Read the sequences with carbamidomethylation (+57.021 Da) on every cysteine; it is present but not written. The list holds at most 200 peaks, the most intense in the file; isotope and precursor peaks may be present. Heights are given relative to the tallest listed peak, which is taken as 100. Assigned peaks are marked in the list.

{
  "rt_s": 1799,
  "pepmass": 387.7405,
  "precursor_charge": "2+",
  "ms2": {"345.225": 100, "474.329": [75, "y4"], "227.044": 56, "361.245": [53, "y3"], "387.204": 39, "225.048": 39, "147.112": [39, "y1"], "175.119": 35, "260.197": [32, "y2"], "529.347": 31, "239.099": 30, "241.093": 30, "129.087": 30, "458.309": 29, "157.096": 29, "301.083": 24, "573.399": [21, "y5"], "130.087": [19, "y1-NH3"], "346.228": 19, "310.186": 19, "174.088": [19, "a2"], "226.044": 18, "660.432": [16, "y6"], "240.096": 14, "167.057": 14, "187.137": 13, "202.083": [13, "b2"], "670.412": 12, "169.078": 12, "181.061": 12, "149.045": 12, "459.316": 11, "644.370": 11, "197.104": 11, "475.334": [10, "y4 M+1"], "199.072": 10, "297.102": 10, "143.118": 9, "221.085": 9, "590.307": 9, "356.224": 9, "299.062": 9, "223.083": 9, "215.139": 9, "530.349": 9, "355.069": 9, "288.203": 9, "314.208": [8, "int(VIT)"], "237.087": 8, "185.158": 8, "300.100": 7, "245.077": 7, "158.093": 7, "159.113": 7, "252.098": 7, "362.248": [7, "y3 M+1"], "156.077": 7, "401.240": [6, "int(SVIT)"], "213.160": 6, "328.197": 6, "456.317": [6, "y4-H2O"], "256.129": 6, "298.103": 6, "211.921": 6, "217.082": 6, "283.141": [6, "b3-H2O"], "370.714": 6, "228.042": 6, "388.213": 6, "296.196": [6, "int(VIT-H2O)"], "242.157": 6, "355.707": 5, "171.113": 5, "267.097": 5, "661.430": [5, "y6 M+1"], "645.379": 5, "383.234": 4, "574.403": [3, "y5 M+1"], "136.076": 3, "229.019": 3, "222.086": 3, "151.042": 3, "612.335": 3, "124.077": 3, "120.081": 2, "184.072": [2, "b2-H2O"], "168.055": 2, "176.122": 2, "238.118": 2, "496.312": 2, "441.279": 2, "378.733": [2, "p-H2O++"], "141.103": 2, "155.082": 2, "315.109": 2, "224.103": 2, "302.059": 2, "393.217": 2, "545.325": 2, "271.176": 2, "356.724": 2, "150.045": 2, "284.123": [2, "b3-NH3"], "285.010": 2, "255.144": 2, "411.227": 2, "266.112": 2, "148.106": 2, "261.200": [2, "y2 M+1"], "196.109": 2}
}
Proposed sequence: NSVITIK
Conf.: 0.99
Modifications: none
Mass error: +2.2 ppm
Source protein: Hypothetical fatty oxidation complex, beta subunit (BruAb2_0438, Q578S2)
Position in protein: 188-194
Protein's organism: Brucella abortus
Stretches of unproven order: none

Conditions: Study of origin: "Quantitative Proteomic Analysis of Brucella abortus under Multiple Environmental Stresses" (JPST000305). The sample was sourced from Brucella abortus. Conditions of this sample: strain: 104-M; material: cells. Digestion protease: trypsin. Which instrument? Q Exactive.